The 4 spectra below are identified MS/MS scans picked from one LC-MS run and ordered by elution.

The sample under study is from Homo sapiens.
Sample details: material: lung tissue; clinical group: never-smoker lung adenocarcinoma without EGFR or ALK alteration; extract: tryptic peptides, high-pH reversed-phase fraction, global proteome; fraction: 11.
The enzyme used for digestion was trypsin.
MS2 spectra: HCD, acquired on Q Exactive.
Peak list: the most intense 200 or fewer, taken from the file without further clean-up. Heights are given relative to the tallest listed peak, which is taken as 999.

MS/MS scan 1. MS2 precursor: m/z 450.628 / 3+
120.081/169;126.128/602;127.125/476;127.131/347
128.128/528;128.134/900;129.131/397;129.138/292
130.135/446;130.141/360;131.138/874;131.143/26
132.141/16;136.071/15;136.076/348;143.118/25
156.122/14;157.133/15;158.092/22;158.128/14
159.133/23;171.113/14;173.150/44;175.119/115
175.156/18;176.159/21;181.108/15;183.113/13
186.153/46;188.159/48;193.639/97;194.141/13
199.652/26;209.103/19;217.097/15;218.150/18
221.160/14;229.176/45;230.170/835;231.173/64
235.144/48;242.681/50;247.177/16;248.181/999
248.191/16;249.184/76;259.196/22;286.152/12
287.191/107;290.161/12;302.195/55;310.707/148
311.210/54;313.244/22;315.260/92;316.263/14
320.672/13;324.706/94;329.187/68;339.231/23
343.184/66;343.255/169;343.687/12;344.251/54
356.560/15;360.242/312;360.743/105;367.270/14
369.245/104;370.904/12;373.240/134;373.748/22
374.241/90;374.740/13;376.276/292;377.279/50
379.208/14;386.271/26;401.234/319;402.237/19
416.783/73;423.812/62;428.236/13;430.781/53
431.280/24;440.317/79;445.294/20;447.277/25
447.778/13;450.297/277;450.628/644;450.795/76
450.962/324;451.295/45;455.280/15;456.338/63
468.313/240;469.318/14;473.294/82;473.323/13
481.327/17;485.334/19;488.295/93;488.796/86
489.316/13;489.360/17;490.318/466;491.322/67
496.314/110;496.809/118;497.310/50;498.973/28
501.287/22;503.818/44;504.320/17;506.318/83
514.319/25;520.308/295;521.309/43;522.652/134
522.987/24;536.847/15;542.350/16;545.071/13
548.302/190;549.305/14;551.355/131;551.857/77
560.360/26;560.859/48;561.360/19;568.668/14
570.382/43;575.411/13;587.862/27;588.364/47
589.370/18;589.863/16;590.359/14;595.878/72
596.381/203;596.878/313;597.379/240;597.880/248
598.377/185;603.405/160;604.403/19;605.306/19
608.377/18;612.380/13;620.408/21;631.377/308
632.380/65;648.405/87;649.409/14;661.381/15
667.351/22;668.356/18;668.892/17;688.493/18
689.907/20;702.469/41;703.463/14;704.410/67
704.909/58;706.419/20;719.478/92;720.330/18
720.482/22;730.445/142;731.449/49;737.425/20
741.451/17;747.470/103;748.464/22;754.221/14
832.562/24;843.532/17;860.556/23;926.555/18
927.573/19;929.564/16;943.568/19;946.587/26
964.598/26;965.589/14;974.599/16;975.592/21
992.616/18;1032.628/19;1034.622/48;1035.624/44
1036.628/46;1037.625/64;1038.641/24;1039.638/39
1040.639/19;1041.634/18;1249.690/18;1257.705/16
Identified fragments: 128.134: tag reporter | 131.138: tag reporter | 230.170: whole tag | 450.628: p^3 | 126.128: tag reporter | 128.128: tag reporter | 127.125: tag reporter | 490.318: y2 | 130.135: tag reporter | 129.131: tag reporter | 130.141: tag reporter | 136.076: imm. Y | 127.131: tag reporter | 450.962: p^3 13C | 631.377: b3-NH3 | 129.138: tag reporter | 376.276: y1 | 468.313: b2-NH3 | 603.405: y3 | 730.445: b4-NH3 | 747.470: b4 | 193.639: b1^2 | 324.706: b3^2 | 719.478: a4 | 648.405: b3 | 473.294: y2-NH3 | 491.322: y2 13C | 632.380: b3-NH3 13C | 231.173: whole tag 13C | 430.781: b5^2 | 377.279: y1 13C | 731.449: b4-NH3 13C | 451.295: p^3 13C2 | 702.469: y4 | 386.271: b1 | 964.598: y6 | 131.143: tag reporter | 832.562: a5 | 431.280: b5^2 13C | 860.556: b5 | 720.482: a4 13C | 620.408: a3 | 604.403: y3 13C | 843.532: b5-NH3 | 974.599: b6 | 132.141: tag reporter 13C | 469.318: b2-NH3 13C | 649.409: b3 13C | 194.141: b1^2 13C
Assignment: [TMT6plex]-RVYVINK[TMT6plex]
Posterior probability: 99%
Intensity explained: 53%
Protein match: Microfibrillar-associated protein 2 (MFAP2, P55001)
Position in protein: 128-134

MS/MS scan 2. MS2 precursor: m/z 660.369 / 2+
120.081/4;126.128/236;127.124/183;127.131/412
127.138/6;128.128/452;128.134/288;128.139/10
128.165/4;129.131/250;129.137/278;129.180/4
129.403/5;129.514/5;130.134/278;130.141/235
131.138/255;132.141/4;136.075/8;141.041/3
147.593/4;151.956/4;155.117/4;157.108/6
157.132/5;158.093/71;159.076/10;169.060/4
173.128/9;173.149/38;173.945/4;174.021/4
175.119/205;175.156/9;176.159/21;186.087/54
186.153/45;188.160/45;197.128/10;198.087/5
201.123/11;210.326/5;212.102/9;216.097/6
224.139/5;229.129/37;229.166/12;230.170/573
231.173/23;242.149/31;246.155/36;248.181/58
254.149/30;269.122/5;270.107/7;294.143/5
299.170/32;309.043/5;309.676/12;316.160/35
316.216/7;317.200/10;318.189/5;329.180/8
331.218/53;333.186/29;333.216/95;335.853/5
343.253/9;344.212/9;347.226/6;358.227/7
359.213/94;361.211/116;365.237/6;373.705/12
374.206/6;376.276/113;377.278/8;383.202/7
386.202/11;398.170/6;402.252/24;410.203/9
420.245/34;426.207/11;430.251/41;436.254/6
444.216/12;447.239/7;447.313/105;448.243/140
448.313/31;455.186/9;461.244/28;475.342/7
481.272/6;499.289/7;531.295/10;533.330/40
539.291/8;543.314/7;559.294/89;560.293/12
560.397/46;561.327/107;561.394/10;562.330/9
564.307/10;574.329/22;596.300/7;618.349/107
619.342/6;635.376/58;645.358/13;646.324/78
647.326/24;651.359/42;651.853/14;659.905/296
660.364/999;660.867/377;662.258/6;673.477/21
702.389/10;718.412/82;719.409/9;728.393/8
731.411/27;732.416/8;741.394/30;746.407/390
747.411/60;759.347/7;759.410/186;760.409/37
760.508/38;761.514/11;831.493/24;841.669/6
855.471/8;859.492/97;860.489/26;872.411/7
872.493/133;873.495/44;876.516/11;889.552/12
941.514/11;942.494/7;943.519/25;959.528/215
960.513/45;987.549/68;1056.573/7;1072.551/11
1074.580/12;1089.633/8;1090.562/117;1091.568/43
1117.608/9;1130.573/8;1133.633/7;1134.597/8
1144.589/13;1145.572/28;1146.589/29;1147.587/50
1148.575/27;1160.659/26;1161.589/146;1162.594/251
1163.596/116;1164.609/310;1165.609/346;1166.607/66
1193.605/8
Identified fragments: 660.364: p^2 | 230.170: whole tag | 128.128: tag reporter | 127.131: tag reporter | 746.407: b5 | 660.867: p^2 13C | 128.134: tag reporter | 130.134: tag reporter | 129.137: tag reporter | 131.138: tag reporter | 129.131: tag reporter | 126.128: tag reporter | 130.141: tag reporter | 959.528: y9 | 175.119: y1 | 759.410: y7 | 127.124: tag reporter | 448.243: b2 | 872.493: y8 | 361.211: b1 | 618.349: b4 | 561.327: b3 | 859.492: b6 | 333.216: a1 | 718.412: a5 | 158.093: y1-NH3 | 987.549: b7 | 747.411: b5 13C | 873.495: y8 13C | 651.359: p-H2O^2 | 533.330: a3 | 229.129: y2-NH3 | 760.409: y7 13C | 246.155: y2 | 316.160: y3-NH3 | 420.245: a2 | 299.170: int LGQ | 741.394: y7-H2O | 333.186: y3 | 461.244: y4 | 860.489: b6 13C | 831.493: a6 | 231.173: whole tag 13C | 574.329: y5 | 1074.580: b8 | 444.216: y4-NH3 | 941.514: y9-H2O | 386.202: int SLGQ | 702.389: y6 | 128.139: tag reporter | 719.409: a5 13C | 562.330: b3 13C | 855.471: y8-NH3 | 329.180: int LQS | 728.393: b5-H2O | 942.494: y9-NH3 | 543.314: b3-H2O | 1056.573: b8-H2O | 157.108: y1-H2O | 127.138: tag reporter | 132.141: tag reporter 13C
Assignment: [TMT6plex]-MSLGQLQSAR
Posterior probability: 99%
Intensity explained: 67%
Protein match: LIM and cysteine-rich domains protein 1 (LMCD1, Q9NZU5)
Position in protein: 15-24

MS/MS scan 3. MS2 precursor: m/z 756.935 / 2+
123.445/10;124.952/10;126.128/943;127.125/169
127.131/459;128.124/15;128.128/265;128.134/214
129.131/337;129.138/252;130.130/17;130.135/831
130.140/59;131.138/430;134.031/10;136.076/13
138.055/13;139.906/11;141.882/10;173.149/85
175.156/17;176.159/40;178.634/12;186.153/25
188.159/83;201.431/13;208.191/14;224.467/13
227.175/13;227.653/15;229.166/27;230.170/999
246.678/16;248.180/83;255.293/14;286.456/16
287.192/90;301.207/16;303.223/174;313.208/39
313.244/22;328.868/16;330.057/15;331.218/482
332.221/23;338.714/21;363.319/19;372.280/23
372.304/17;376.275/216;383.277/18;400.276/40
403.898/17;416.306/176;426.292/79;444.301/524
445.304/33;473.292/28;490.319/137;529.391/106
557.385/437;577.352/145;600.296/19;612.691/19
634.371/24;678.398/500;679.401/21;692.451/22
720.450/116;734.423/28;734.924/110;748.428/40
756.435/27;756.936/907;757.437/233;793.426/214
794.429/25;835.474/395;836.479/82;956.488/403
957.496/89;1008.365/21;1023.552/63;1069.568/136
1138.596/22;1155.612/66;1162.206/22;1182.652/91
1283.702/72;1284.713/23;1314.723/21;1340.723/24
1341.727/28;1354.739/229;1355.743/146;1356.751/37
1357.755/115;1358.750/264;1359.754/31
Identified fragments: 230.170: whole tag | 126.128: tag reporter | 756.936: p^2 | 130.135: tag reporter | 444.301: b2 | 678.398: y4 | 331.218: b1 | 127.131: tag reporter | 557.385: b3 | 131.138: tag reporter | 956.488: y6 | 835.474: b5 | 129.131: tag reporter | 128.128: tag reporter | 129.138: tag reporter | 757.437: p^2 13C | 376.275: y1 | 128.134: tag reporter | 793.426: y5 | 416.306: a2 | 303.223: a1 | 127.125: tag reporter | 577.352: y3 | 490.319: y2 | 1069.568: y7 | 720.450: b4 | 529.391: a3 | 1182.652: y8 | 957.496: y6 13C | 836.479: b5 13C | 426.292: b2-H2O | 1023.552: b7 | 130.140: tag reporter | 748.428: p-NH3^2 | 445.304: b2 13C | 473.292: y2-NH3 | 794.429: y5 13C | 332.221: b1 13C | 692.451: a4 | 679.401: y4 13C | 130.130: tag reporter | 128.124: tag reporter | 136.076: imm. Y | 227.175: int LI
Assignment: [TMT6plex]-TLIYDTSNK[TMT6plex]
Posterior probability: 99%
Intensity explained: 83%
Protein match: Immunoglobulin lambda variable 7-46 (IGLV7-46, A0A075B6I9)
Position in protein: 67-75

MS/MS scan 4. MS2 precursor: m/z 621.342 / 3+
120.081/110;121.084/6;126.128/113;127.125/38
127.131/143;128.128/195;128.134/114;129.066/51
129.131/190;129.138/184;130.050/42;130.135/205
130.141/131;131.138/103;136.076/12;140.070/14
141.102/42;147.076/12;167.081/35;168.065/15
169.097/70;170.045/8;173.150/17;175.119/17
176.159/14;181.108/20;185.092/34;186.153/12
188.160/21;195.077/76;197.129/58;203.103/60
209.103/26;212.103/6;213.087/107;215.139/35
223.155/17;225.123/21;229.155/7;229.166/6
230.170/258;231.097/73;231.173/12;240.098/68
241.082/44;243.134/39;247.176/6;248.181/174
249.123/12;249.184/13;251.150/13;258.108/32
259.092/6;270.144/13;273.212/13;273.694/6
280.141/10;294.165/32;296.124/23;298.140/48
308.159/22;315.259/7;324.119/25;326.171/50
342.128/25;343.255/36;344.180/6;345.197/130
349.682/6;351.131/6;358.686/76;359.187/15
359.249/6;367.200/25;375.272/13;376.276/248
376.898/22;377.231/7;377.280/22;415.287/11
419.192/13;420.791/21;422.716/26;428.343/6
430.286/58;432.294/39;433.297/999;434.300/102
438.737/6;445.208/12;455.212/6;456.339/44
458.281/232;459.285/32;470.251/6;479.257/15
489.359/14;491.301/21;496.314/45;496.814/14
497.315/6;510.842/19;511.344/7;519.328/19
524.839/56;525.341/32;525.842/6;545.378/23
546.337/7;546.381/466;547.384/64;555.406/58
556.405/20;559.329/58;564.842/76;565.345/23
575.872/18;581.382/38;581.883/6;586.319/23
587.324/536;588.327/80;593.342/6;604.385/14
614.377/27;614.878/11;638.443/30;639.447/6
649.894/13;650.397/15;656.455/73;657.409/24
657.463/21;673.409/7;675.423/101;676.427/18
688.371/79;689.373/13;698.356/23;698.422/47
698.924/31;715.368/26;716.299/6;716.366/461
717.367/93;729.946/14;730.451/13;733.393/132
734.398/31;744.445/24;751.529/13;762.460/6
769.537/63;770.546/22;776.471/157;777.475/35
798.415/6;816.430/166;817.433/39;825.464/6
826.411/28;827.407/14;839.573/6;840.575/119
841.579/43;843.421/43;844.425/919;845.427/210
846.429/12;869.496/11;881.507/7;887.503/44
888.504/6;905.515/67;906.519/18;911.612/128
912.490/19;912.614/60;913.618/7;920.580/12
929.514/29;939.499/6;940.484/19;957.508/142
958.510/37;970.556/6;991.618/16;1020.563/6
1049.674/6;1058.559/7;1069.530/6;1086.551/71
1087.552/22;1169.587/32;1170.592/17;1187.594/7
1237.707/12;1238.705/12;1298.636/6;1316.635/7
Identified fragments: 433.297: y2 | 844.425: b5 | 587.324: b3 | 546.381: y3 | 716.366: b4 | 230.170: whole tag | 376.276: y1 | 458.281: b2 | 845.427: b5 13C | 130.135: tag reporter | 128.128: tag reporter | 129.131: tag reporter | 129.138: tag reporter | 816.430: a5 | 776.471: y5 | 127.131: tag reporter | 957.508: b6 | 130.141: tag reporter | 345.197: b1 | 128.134: tag reporter | 126.128: tag reporter | 213.087: int ET-H2O | 131.138: tag reporter | 434.300: y2 13C | 675.423: y4 | 717.367: b4 13C | 588.327: b3 13C | 688.371: a4 | 231.097: int ET | 1086.551: b7 | 240.098: int EQ-H2O | 905.515: y6 | 547.384: y3 13C | 203.103: int ET-CO | 430.286: a2 | 559.329: a3 | 326.171: int IET-H2O | 887.503: y6-H2O | 241.082: int EE-H2O | 817.433: a5 13C | 243.134: int LE | 127.125: tag reporter | 958.510: b6 13C | 777.475: y5 13C | 215.139: int LE-CO | 1169.587: b8-H2O | 258.108: int EQ | 459.285: b2 13C | 929.514: a6 | 826.411: b5-H2O | 657.409: y4-H2O | 698.356: b4-H2O | 377.280: y1 13C | 1087.552: b7 13C | 225.123: int LE-H2O | 940.484: b6-NH3 | 906.519: y6 13C | 676.427: y4 13C | 1170.592: b8-H2O 13C | 827.407: b5-H2O 13C | 689.373: a4 13C | 846.429: b5 13C2 | 231.173: whole tag 13C | 415.287: y2-H2O | 1316.635: b9 | 1187.594: b8 | 1058.559: a7 | 888.504: y6-H2O 13C | 344.180: int IET | 939.499: b6-H2O | 1298.636: b9-H2O | 273.694: y3^2 | 359.249: y1-NH3 | 1069.530: b7-NH3 | 259.092: int EE
Assignment: [TMT6plex]-DLEEQIETELGK[TMT6plex]
Posterior probability: 99%
Intensity explained: 71%
Protein match: Coiled-coil domain-containing protein 22 (CCDC22, O60826)
Position in protein: 586-597